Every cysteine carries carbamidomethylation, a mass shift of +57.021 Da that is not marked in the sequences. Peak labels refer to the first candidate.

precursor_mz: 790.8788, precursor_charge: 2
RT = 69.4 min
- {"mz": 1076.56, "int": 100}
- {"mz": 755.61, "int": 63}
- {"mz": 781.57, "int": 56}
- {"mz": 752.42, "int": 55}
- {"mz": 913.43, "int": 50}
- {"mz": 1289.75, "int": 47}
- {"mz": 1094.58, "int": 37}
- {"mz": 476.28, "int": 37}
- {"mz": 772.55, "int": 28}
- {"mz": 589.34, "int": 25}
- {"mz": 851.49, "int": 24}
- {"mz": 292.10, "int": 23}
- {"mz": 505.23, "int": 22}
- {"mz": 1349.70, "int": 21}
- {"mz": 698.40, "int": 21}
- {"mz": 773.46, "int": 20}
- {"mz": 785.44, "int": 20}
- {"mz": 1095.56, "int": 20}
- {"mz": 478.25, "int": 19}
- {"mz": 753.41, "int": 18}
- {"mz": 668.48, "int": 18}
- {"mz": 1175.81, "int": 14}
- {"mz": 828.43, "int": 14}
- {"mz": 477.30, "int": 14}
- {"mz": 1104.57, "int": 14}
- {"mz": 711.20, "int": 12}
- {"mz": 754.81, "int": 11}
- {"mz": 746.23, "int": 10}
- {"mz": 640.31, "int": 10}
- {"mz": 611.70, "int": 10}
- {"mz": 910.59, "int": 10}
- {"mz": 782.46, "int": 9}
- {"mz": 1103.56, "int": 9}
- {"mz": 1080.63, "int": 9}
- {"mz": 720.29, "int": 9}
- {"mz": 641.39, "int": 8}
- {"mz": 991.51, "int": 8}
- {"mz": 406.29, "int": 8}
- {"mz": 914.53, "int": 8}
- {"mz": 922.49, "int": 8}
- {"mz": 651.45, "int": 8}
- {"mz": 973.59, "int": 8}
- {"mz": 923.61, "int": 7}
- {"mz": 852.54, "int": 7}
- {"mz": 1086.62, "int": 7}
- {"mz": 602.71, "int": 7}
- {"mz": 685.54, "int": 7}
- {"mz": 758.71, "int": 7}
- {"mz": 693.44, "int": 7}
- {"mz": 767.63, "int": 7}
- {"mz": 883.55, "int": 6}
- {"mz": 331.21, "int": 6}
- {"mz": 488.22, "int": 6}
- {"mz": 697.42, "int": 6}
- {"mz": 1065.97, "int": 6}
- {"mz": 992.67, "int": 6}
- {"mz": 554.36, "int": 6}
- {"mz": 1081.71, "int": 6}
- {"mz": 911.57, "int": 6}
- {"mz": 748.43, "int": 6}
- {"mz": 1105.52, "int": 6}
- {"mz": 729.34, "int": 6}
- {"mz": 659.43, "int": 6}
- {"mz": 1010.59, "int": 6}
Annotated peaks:
- b(2), 292.10
- y(3), 331.21
- b(3), 406.29
- y(4), 478.25
- b(4)-NH3, 488.22
- b(4), 505.23
- a(5), 640.31
- b(5)-NH3, 651.45
- b(5), 668.48
- y(6), 698.40
- p-H2O^2, 781.57
- y(7), 785.44
- b(7), 883.55
- y(8), 913.43
- y(8) M+1, 914.53
- b(8)-H2O, 922.49
- y(9), 1076.56
- b(9)-NH3, 1086.62
- b(9), 1103.56
- y(10), 1175.81
- y(11), 1289.75
- b(11), 1349.70
Peptide call: YQNVYQSGYFVGR - very strong, 99%
Modified residues: none | Elemental formula: C73H101N19O21 | Monoisotopic mass: 1579.7419 Da | Intensity explained: 45% | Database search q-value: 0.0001 | Protein: Sucrose-6-phosphate hydrolase (sacA, P07819) | Measured neutral mass: 1579.743 Da

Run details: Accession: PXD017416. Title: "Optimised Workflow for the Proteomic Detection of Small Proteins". Organism of origin: Bacillus subtilis subsp. subtilis str. 168. Experimental condition: strain: 168 trp+; material: cells; extract: trypsin digest; method: LTQ Orbitrap Elite, CID. Digestion protease: trypsin. Fragmentation: CID. MS2 resolution: low (0.5 m/z tolerance).